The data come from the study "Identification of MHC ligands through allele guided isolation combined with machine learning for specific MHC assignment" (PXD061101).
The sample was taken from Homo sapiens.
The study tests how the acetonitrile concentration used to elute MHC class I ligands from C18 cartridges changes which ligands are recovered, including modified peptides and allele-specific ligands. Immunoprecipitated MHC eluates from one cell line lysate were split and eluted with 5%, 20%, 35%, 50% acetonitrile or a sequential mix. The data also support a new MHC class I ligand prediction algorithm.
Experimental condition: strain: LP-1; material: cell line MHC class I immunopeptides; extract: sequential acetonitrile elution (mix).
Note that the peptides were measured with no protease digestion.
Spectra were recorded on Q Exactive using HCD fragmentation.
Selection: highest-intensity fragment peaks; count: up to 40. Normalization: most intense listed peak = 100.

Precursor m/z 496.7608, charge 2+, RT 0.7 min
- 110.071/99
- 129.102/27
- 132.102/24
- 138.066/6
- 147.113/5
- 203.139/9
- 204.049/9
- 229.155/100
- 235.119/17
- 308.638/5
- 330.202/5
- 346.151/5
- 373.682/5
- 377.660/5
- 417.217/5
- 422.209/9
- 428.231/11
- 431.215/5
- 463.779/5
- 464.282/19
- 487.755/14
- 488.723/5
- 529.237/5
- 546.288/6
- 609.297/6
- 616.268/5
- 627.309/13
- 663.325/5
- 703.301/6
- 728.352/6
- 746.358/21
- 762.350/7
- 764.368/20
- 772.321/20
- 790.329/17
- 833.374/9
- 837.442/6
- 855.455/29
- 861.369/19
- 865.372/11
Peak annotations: 110.071 = imm(H); 132.102 = y1; 229.155 = y2; 235.119 = b2; 330.202 = y3; 346.151 = b3-H2O; 373.682 = b7-H2O^2; 422.209 = b8-H2O^2; 428.231 = y8^2; 431.215 = b8^2; 487.755 = precursor-H2O^2; 627.309 = int PEKGNT; 663.325 = b6; 746.358 = b7-H2O; 764.368 = b7; 837.442 = y8-H2O; 855.455 = y8
Best candidate: HPEKGNTPL (99%)
PTMs: none; Formula: C43H69N13O14; Theoretical neutral mass: 991.5087 Da; Precursor error: -1.7 ppm; Intensity explained: 64%; Cleavages seen: 5 of 8; Protein's organism: Homo sapiens; Neutral mass: 991.507 Da; Order not fixed by the main ion series: E3-N6